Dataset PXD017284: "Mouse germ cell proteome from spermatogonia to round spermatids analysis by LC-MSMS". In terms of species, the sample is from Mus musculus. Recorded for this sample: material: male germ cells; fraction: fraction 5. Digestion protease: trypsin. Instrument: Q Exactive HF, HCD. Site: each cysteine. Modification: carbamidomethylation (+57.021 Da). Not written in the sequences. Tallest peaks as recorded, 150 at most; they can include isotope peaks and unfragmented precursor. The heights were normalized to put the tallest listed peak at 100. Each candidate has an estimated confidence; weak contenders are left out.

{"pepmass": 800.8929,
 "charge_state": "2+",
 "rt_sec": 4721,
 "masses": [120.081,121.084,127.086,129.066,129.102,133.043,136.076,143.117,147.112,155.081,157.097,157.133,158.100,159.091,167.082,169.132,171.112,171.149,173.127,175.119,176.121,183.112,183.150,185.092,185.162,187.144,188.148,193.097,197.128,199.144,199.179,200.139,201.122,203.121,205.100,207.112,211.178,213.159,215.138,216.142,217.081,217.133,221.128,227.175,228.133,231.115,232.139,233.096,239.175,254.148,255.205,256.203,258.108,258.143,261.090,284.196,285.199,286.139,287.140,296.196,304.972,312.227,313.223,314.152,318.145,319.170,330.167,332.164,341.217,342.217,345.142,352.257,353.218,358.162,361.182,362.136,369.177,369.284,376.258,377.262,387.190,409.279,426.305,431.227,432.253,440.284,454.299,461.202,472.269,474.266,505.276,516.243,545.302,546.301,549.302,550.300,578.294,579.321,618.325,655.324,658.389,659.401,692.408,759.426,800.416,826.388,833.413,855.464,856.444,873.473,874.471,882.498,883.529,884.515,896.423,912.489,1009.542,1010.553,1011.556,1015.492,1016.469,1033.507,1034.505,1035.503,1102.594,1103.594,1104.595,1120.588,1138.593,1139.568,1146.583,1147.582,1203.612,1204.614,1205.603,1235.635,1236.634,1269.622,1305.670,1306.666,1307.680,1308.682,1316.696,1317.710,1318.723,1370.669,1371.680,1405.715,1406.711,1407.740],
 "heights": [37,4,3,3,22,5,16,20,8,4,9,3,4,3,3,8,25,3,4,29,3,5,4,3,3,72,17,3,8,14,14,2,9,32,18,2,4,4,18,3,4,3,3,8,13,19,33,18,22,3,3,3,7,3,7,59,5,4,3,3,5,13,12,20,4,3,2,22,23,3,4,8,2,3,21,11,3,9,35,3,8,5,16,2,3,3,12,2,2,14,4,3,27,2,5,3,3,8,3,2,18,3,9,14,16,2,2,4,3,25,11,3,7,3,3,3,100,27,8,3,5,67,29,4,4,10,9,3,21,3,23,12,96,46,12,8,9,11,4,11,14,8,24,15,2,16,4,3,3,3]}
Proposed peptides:
1. MVTMEPGYLFLGSR (0.99)
Modifications: none; Molecular formula: C72H113N17O20S2; Calculated monoisotopic mass: 1599.7789 Da; Mass error: -4.8 ppm; Backbone bonds with an ion: 11 of 13; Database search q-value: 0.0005; Cleavage: one end was not made by the enzyme; Stretches of unproven order: M1-V2, G12-S13
Identified fragments: immonium F = 120.081; immonium F 13C = 121.084; immonium Y = 136.076; y1 = 175.119; y1 13C = 176.121; a2 = 203.121; b2 = 231.115; internal LGS = 258.143; b3-H2O = 314.152; internal PGY = 318.145; y3 = 319.170; b3 = 332.164; internal TME = 362.136; internal PGYL = 431.227; y4 = 432.253; internal VTME = 461.202; y9++ = 505.276; internal PGYLF = 578.294; y5 = 579.321; y6 = 692.408; y7 = 855.464; y8 = 912.489; y9 = 1009.542; y9 13C = 1010.553; y9 13C2 = 1011.556; y10-H2O = 1120.588; y10 = 1138.593; y11 = 1269.622; y12 = 1370.669; y12 13C = 1371.680